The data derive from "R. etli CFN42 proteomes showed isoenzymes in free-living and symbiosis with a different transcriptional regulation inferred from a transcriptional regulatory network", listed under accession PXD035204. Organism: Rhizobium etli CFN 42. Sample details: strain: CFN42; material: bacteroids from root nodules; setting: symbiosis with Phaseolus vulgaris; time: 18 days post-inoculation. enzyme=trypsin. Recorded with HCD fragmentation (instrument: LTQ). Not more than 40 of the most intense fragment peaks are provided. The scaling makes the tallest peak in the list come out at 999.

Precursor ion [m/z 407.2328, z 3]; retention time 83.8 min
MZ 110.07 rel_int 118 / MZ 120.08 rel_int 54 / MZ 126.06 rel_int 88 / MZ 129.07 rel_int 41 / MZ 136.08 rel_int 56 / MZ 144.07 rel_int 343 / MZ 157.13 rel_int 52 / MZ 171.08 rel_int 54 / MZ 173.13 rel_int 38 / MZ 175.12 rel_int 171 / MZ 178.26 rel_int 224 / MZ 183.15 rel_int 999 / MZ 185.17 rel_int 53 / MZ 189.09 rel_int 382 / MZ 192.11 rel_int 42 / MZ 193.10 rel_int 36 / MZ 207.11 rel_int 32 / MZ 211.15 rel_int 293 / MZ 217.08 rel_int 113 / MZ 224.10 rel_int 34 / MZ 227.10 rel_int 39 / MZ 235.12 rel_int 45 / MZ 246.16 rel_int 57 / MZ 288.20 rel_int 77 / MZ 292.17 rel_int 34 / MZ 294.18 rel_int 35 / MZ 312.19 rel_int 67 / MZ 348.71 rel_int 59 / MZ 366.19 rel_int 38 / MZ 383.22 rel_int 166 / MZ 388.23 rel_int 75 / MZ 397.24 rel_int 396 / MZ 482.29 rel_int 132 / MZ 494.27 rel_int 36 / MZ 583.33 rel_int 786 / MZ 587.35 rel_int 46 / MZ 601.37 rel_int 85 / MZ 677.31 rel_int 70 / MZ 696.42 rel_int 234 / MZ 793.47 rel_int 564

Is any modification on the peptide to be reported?
No modifications to list.

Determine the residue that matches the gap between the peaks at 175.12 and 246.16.
Gap of 71.04 observed, consistent with residue mass 71.04 for alanine (A).

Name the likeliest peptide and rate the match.
DTPLPITVHAR
Probability correct: 0.99

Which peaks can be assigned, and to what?
110.07 H immonium; 175.12 y1; 183.15 internal PL-CO; 189.09 a2; 192.11 y3 2+; 211.15 internal PL; 217.08 b2; 246.16 y2; 292.17 y5 2+; 294.18 internal TPL-H2O; 312.19 internal TPL; 348.71 y6 2+; 366.19 y3-NH3; 383.22 y3; 388.23 y7-H2O 2+; 397.24 y7 2+; 482.29 y4; 583.33 y5; 696.42 y6; 793.47 y7